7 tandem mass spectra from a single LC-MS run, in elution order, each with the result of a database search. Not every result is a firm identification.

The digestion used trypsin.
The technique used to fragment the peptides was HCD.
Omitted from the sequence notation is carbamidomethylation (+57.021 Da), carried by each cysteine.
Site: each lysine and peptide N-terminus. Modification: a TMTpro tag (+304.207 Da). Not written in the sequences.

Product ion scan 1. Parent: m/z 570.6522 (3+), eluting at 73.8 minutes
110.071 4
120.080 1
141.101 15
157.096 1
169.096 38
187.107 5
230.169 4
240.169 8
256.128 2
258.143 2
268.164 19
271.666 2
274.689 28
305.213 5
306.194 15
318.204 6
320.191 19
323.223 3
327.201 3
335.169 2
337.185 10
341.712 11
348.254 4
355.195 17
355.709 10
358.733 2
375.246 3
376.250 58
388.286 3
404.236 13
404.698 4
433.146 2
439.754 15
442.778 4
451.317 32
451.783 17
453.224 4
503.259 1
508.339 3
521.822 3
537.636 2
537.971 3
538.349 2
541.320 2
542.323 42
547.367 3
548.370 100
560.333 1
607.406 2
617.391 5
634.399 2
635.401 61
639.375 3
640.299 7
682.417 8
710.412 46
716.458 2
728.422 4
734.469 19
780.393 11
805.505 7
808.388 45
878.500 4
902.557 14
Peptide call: APS[Phospho]PAPAVSPK [0.99]
Calculated mass: 1708.9410 Da
Neutral mass: 1708.935 Da
Ion assignments:
110.071 4 ?
120.080 1 ?
141.101 15 int PA-28
157.096 1 ?
169.096 38 int PA
187.107 5 int VS
230.169 4 ?
240.169 8 ?
256.128 2 ?
258.143 2 int AVS
268.164 19 int PAV
271.666 2 ?
274.689 28 y2^2+
305.213 5 tag ion
306.194 15 ?
318.204 6 y3^2+
320.191 19 ?
323.223 3 ?
327.201 3 ?
335.169 2 ?
337.185 10 int PAPA
341.712 11 ?
348.254 4 a1
355.195 17 int PAVS
355.709 10 ?
358.733 2 y4-18^2+
375.246 3 ?
376.250 58 b1
388.286 3 ?
404.236 13 ?
404.698 4 ?
433.146 2 int PS[Phospho]PA
439.754 15 ?
442.778 4 y6-18^2+
451.317 32 y1
451.783 17 y6^2+
453.224 4 ?
503.259 1 ?
508.339 3 ?
521.822 3 ?
537.636 2 ?
537.971 3 ?
538.349 2 ?
541.320 2 ?
542.323 42 b3-98
547.367 3 ?
548.370 100 y2
560.333 1 ?
607.406 2 ?
617.391 5 y3-18
634.399 2 ?
635.401 61 y3
639.375 3 b4-98
640.299 7 b3
682.417 8 ?
710.412 46 b5-98
716.458 2 y4-18
728.422 4 ?
734.469 19 y4
780.393 11 a5
805.505 7 y5
808.388 45 b5
878.500 4 b7-98
902.557 14 y6

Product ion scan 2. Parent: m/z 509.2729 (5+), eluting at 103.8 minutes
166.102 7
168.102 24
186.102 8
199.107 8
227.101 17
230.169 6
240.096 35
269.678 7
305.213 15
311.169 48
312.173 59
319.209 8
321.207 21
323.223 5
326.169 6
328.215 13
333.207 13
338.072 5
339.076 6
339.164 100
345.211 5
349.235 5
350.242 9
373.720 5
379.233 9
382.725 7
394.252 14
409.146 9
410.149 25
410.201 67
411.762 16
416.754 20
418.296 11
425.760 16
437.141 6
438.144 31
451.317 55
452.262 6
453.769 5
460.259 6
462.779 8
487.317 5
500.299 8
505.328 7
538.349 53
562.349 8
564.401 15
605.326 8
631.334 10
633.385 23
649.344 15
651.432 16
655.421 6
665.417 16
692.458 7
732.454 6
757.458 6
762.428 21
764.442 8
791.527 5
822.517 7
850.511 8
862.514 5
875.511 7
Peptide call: LSQVNGAT[Phospho]PVSPIEPESK with an M+1 precursor [0.40]; alternatively LSQVNGATPVS[Phospho]PIEPESK with an M+1 precursor [0.30]; alternatively something unlisted [0.30]
Localization is not certain.
Neutral mass: 2541.328 Da (M+1 peak)
Ion assignments (first sequence):
166.102 7 ?
168.102 24 ?
186.102 8 ?
199.107 8 ?
227.101 17 ?
230.169 6 ?
240.096 35 ?
269.678 7 y2^2+
305.213 15 tag ion
311.169 48 ?
312.173 59 ?
319.209 8 ?
321.207 21 ?
323.223 5 ?
326.169 6 ?
328.215 13 ?
333.207 13 ?
338.072 5 ?
339.076 6 ?
339.164 100 ?
345.211 5 ?
349.235 5 ?
350.242 9 ?
373.720 5 y4-18^2+
379.233 9 ?
382.725 7 y4^2+
394.252 14 ?
409.146 9 ?
410.149 25 ?
410.201 67 ?
411.762 16 ?
416.754 20 ?
418.296 11 b1
425.760 16 ?
437.141 6 ?
438.144 31 ?
451.317 55 y1
452.262 6 ?
453.769 5 ?
460.259 6 ?
462.779 8 ?
487.317 5 b2-18
500.299 8 ?
505.328 7 b2
538.349 53 y2
562.349 8 ?
564.401 15 ?
605.326 8 ?
631.334 10 ?
633.385 23 b3
649.344 15 ?
651.432 16 ?
655.421 6 ?
665.417 16 ?
692.458 7 ?
732.454 6 b4
757.458 6 ?
762.428 21 ?
764.442 8 y4
791.527 5 ?
822.517 7 ?
850.511 8 ?
862.514 5 ?
875.511 7 ?

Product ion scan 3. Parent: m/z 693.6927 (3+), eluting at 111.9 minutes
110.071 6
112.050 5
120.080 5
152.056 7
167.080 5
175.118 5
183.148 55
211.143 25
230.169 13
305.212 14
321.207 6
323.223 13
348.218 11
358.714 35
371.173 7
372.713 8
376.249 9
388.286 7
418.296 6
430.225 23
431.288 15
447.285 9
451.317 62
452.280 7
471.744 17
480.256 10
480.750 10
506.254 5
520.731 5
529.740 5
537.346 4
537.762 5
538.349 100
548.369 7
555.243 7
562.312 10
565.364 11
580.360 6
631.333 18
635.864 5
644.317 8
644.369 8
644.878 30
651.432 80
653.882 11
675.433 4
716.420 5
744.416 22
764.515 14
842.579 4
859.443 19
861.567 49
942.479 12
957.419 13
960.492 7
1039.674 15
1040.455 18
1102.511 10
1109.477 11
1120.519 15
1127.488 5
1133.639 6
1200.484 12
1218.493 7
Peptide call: AADS[Phospho]LDTCPILSK [0.99]
Calculated mass: 2078.0616 Da
Neutral mass: 2078.056 Da
Ion assignments:
110.071 6 ?
112.050 5 ?
120.080 5 ?
152.056 7 ?
167.080 5 ?
175.118 5 ?
183.148 55 int PI-28
211.143 25 int PI
230.169 13 ?
305.212 14 tag ion
321.207 6 ?
323.223 13 ?
348.218 11 ?
358.714 35 ?
371.173 7 int CPI
372.713 8 ?
376.249 9 b1
388.286 7 ?
418.296 6 ?
430.225 23 ?
431.288 15 y5^2+
447.285 9 b2
451.317 62 y1
452.280 7 ?
471.744 17 ?
480.256 10 ?
480.750 10 ?
506.254 5 ?
520.731 5 ?
529.740 5 ?
537.346 4 ?
537.762 5 ?
538.349 100 y2
548.369 7 ?
555.243 7 ?
562.312 10 b3
565.364 11 ?
580.360 6 ?
631.333 18 b4-98
635.864 5 ?
644.317 8 ?
644.369 8 ?
644.878 30 ?
651.432 80 y3
653.882 11 ?
675.433 4 ?
716.420 5 ?
744.416 22 b5-98
764.515 14 y4
842.579 4 ?
859.443 19 b6-98
861.567 49 y5
942.479 12 ?
957.419 13 b6
960.492 7 b7-98
1039.674 15 ?
1040.455 18 b7-18
1102.511 10 ?
1109.477 11 ?
1120.519 15 b8-98
1127.488 5 ?
1133.639 6 ?
1200.484 12 b8-18
1218.493 7 b8

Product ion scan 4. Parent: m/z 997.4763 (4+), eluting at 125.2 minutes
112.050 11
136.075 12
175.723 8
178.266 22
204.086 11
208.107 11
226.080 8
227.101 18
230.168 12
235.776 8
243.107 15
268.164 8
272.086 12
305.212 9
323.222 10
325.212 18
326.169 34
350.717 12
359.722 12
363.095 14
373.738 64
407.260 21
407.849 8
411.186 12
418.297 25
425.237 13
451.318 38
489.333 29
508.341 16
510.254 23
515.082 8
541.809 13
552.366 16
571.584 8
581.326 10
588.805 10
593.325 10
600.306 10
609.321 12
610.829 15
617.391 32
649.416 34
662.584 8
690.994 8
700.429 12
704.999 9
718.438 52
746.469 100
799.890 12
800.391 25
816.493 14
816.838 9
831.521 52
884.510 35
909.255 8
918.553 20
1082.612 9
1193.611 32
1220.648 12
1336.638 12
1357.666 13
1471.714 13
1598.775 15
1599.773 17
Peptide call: LAQTLSCDYNQPS[Phospho]PEVVSVAASS[Phospho]PTSSPPTK [0.20]; alternatively LAQTLSCDYNQPSPEVVSVAASS[Phospho]PTSS[Phospho]PPTK [0.10]; alternatively LAQTLSCDYNQPSPEVVSVAAS[Phospho]S[Phospho]PTSSPPTK [0.10]; alternatively LAQTLSCDYNQPS[Phospho]PEVVS[Phospho]VAASSPTSSPPTK [0.05]; alternatively something unlisted [0.55]
Localization is not certain.
Neutral mass: 3985.876 Da
Ion assignments (first sequence):
112.050 11 ?
136.075 12 Imm-Y
175.723 8 ?
178.266 22 ?
204.086 11 ?
208.107 11 ?
226.080 8 ?
227.101 18 int PE
230.168 12 ?
235.776 8 ?
243.107 15 int NQ
268.164 8 ?
272.086 12 ?
305.212 9 tag ion
323.222 10 ?
325.212 18 y3^2+
326.169 34 int PEV
350.717 12 ?
359.722 12 ?
363.095 14 int SCD
373.738 64 y4^2+
407.260 21 ?
407.849 8 ?
411.186 12 ?
418.297 25 b1
425.237 13 int PEVV
451.318 38 y1
489.333 29 b2
508.341 16 ?
510.254 23 ?
515.082 8 ?
541.809 13 ?
552.366 16 y2
571.584 8 ?
581.326 10 ?
588.805 10 ?
593.325 10 ?
600.306 10 ?
609.321 12 ?
610.829 15 ?
617.391 32 b3
649.416 34 y3
662.584 8 ?
690.994 8 ?
700.429 12 b4-18
704.999 9 ?
718.438 52 b4
746.469 100 y4
799.890 12 ?
800.391 25 ?
816.493 14 ?
816.838 9 ?
831.521 52 b5
884.510 35 ?
909.255 8 ?
918.553 20 b6
1082.612 9 ?
1193.611 32 b8
1220.648 12 ?
1336.638 12 ?
1357.666 13 ?
1471.714 13 ?
1598.775 15 b11
1599.773 17 b11 iso1

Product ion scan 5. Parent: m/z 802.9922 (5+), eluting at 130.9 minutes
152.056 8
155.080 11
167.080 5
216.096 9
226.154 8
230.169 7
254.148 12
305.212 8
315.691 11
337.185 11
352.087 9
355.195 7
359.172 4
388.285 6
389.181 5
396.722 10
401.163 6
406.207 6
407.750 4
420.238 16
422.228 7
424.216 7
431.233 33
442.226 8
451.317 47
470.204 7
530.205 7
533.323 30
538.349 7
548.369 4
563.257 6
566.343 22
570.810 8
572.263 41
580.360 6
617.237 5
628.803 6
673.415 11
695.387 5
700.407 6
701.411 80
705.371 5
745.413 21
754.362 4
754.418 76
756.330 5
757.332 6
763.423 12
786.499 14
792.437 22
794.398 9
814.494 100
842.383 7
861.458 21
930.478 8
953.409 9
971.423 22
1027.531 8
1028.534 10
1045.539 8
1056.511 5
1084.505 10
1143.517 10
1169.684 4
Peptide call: DLPAIPGVTSPTSDEPPM[Oxidation]QASQSQLPSS[Phospho]PEDK [0.90]
Calculated mass: 4009.9365 Da
Neutral mass: 4009.925 Da
Ion assignments:
152.056 8 ?
155.080 11 int PG
167.080 5 ?
216.096 9 int SQ
226.154 8 ?
230.169 7 ?
254.148 12 int PGV
305.212 8 tag ion
315.691 11 ?
337.185 11 ?
352.087 9 int PSS[Phospho]
355.195 7 int PGVT
359.172 4 ?
388.285 6 ?
389.181 5 ?
396.722 10 y4^2+
401.163 6 int PTSD
406.207 6 ?
407.750 4 ?
420.238 16 b1
422.228 7 ?
424.216 7 ?
431.233 33 y5-98^2+
442.226 8 int PGVTS
451.317 47 y1
470.204 7 int PPM[Oxidation]Q
530.205 7 int PTSDE
533.323 30 b2
538.349 7 ?
548.369 4 ?
563.257 6 y7-18^2+
566.343 22 y2
570.810 8 ?
572.263 41 y7^2+
580.360 6 ?
617.237 5 ?
628.803 6 y8^2+
673.415 11 a4
695.387 5 y3
700.407 6 ?
701.411 80 b4
705.371 5 ?
745.413 21 ?
754.362 4 ?
754.418 76 ?
756.330 5 ?
757.332 6 ?
763.423 12 ?
786.499 14 a5
792.437 22 y4
794.398 9 ?
814.494 100 b5
842.383 7 ?
861.458 21 y5-98
930.478 8 ?
953.409 9 ?
971.423 22 ?
1027.531 8 ?
1028.534 10 ?
1045.539 8 y7-98
1056.511 5 ?
1084.505 10 ?
1143.517 10 y7
1169.684 4 ?

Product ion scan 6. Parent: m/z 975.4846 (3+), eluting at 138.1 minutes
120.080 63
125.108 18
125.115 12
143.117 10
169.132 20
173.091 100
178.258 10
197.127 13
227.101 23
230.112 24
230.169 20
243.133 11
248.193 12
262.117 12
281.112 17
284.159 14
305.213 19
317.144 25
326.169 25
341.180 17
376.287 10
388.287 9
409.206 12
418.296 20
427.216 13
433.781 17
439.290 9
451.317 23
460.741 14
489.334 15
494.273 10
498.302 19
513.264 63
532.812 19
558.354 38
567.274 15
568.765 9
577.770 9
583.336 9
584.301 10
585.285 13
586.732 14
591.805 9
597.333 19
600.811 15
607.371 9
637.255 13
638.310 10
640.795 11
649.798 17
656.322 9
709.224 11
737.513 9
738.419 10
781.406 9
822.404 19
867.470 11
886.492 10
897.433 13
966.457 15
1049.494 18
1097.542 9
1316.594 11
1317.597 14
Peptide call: LAS[Phospho]PSGSTSSGLEVVAPEVTSAPVSGPG [0.90]
Calculated mass: 2923.4388 Da
Neutral mass: 2923.432 Da
Cleavage: one end was not made by the enzyme
Ion assignments:
120.080 63 ?
125.108 18 ?
125.115 12 ?
143.117 10 ?
169.132 20 ?
173.091 100 y2
178.258 10 ?
197.127 13 ?
227.101 23 ?
230.112 24 y3
230.169 20 ?
243.133 11 ?
248.193 12 ?
262.117 12 ?
281.112 17 ?
284.159 14 int PVS
305.213 19 tag ion
317.144 25 y4
326.169 25 int PEV
341.180 17 int PVSG
376.287 10 ?
388.287 9 ?
409.206 12 ?
418.296 20 b1
427.216 13 int PEVT
433.781 17 ?
439.290 9 ?
451.317 23 ?
460.741 14 ?
489.334 15 b2
494.273 10 ?
498.302 19 ?
513.264 63 y6
532.812 19 ?
558.354 38 b3-98
567.274 15 ?
568.765 9 ?
577.770 9 ?
583.336 9 ?
584.301 10 y7
585.285 13 int PEVTSA
586.732 14 ?
591.805 9 ?
597.333 19 ?
600.811 15 ?
607.371 9 ?
637.255 13 ?
638.310 10 ?
640.795 11 ?
649.798 17 ?
656.322 9 ?
709.224 11 ?
737.513 9 ?
738.419 10 ?
781.406 9 ?
822.404 19 b5-18
867.470 11 ?
886.492 10 b7-98
897.433 13 b6
966.457 15 b7-18
1049.494 18 ?
1097.542 9 y12
1316.594 11 b11
1317.597 14 b11 iso1

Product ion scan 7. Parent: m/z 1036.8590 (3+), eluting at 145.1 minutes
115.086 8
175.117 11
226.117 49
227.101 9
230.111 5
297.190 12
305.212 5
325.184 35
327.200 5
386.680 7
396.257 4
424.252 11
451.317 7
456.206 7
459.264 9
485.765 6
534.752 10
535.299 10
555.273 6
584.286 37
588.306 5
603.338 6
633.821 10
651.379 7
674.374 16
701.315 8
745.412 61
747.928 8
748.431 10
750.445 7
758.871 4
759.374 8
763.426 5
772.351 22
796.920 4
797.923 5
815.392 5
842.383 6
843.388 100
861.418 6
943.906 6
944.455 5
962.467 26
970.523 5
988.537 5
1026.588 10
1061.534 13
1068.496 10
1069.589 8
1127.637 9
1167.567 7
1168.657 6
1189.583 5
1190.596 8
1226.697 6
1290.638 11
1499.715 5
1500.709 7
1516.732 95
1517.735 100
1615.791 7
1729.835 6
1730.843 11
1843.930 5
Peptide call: ST[Phospho]QAAPQVVLNVPETQVTCLENGLR [0.60]; alternatively S[Phospho]TQAAPQVVLNVPETQVTCLENGLR [0.35]
Localization is not certain.
Neutral mass: 3107.555 Da
Ion assignments (first sequence):
115.086 8 ?
175.117 11 y1
226.117 49 int PQ
227.101 9 int PE
230.111 5 int TQ
297.190 12 ?
305.212 5 tag ion
325.184 35 int PQV
327.200 5 int QVV
386.680 7 ?
396.257 4 ?
424.252 11 int PQVV
451.317 7 ?
456.206 7 int PETQ
459.264 9 y4
485.765 6 ?
534.752 10 ?
535.299 10 ?
555.273 6 int PETQV
584.286 37 ?
588.306 5 y5
603.338 6 b3-98
633.821 10 ?
651.379 7 int PQVVLN
674.374 16 b4-98
701.315 8 b3
745.412 61 b5-98
747.928 8 ?
748.431 10 ?
750.445 7 ?
758.871 4 y13^2+
759.374 8 y13^2+ iso1
763.426 5 ?
772.351 22 b4
796.920 4 ?
797.923 5 ?
815.392 5 a5
842.383 6 ?
843.388 100 b5
861.418 6 y7
943.906 6 ?
944.455 5 y8-18
962.467 26 y8
970.523 5 b7-98
988.537 5 ?
1026.588 10 ?
1061.534 13 y9
1068.496 10 b7
1069.589 8 b8-98
1127.637 9 ?
1167.567 7 b8
1168.657 6 b9-98
1189.583 5 y10
1190.596 8 ?
1226.697 6 ?
1290.638 11 y11
1499.715 5 y13-17
1500.709 7 y13-17 iso1
1516.732 95 y13
1517.735 100 y13 iso1
1615.791 7 y14
1729.835 6 y15
1730.843 11 y15 iso1
1843.930 5 ?